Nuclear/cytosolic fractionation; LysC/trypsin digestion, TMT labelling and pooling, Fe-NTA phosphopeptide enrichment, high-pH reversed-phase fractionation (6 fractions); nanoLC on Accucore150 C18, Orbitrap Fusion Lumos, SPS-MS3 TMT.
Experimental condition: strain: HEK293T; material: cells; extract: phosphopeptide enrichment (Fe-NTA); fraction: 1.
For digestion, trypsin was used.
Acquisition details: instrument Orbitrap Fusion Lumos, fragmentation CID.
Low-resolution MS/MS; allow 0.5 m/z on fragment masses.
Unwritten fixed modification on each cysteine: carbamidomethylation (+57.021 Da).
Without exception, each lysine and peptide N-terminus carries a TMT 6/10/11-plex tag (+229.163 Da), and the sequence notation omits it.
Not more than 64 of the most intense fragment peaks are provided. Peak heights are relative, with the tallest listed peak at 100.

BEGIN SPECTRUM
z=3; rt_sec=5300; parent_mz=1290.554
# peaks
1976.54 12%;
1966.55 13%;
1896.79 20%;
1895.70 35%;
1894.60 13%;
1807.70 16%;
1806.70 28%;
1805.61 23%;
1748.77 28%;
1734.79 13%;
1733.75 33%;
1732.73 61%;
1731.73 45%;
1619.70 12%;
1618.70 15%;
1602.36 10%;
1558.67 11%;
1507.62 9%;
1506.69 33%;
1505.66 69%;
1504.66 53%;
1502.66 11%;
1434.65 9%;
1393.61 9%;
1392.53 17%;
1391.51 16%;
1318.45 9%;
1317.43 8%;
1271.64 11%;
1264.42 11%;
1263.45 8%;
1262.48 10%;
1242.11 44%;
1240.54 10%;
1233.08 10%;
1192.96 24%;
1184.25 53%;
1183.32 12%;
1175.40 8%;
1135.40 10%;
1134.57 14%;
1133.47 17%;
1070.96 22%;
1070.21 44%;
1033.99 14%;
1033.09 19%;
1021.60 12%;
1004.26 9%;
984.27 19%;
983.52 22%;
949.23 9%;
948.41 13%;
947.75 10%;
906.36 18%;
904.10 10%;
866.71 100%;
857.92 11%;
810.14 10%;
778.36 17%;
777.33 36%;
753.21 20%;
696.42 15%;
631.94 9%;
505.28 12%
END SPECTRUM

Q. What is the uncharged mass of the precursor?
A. Using (m/z − 1.00728) × 3, the mass is 3868.640 Da.

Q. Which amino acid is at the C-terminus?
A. It is lysine (K).

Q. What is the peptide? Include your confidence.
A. EEEEEEEEEINIYAVTEEES(+79.97)DEEGSQEK 0.90; EEEEEEEEEINIYAVT(+79.97)EEESDEEGSQEK 0.10

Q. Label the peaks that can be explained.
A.
b10: 1504.66
b12: 1731.73
y16 2+: 1070.21
y5: 777.33
y14-H3PO4: 1806.70
y13: 1805.61
b14 2+: 983.52
b15 2+: 1033.09
y6: 906.36
y5 isotope: 778.36
b9 isotope: 1392.53
b7 or y8-NH3: 1133.47
y14-H3PO4 isotope: 1807.70
b9: 1391.51
b13: 1894.60
y2: 505.28
y18 2+: 1183.32
y19 2+: 1240.54
y14-H3PO4 2+: 904.10
b8: 1262.48
b6: 1004.26
y9: 1317.43
b8 isotope: 1263.45

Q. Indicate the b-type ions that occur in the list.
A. b6, b8, b9, b10, b12, b13, b14 and b15.